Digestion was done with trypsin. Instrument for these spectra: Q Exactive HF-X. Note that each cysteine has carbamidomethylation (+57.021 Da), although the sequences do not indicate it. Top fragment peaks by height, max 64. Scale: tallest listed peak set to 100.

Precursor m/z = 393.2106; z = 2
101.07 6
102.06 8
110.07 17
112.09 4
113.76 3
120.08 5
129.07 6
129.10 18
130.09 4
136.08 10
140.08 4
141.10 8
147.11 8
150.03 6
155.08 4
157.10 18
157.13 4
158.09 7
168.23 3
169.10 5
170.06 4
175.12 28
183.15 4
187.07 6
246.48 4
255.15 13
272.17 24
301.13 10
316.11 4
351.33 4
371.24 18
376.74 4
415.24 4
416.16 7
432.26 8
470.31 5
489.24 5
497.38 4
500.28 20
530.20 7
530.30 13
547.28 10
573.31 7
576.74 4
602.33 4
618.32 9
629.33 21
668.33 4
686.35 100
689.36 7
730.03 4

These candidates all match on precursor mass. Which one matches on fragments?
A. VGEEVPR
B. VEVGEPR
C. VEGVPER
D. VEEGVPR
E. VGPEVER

VGEEVPR (A). Match counts for b and y ions: 7 for A, 3 for B, 3 for C, 4 for D and 4 for E.

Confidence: 0.99
Explained peaks:
m/z 175.12: y_1
m/z 272.17: y_2
m/z 371.24: y_3
m/z 500.28: y_4
m/z 629.33: y_5
m/z 686.35: y_6
m/z 157.10: b_2
m/z 158.09: y_1-NH3
m/z 255.15: y_2-NH3
m/z 668.33: y_6-H2O
m/z 129.10: a_2
m/z 187.07: internal-GE
m/z 316.11: internal-GEE
m/z 102.06: Imm-E
m/z 112.09: Imm-R-NH3